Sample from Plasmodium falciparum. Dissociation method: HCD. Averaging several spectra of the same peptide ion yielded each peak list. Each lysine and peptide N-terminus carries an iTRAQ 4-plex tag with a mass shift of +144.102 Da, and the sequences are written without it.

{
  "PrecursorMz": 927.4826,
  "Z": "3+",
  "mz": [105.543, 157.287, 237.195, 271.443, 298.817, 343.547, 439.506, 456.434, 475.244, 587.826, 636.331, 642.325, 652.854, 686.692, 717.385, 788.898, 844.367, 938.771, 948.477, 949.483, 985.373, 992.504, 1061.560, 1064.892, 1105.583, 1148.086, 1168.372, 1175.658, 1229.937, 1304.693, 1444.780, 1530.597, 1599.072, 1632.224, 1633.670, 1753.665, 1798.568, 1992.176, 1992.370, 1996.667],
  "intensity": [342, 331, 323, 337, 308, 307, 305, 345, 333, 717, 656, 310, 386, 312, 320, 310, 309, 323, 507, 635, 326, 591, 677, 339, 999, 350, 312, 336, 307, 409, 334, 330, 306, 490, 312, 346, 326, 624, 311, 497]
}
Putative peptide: EGFVIEEIIEEGSVIEQVEDTK
Confidence: tentative
Annotation:
  636.331 y4
  717.385 y5-H2O
  948.477 b7
  992.504 y7
  1061.560 b8
  1105.583 y8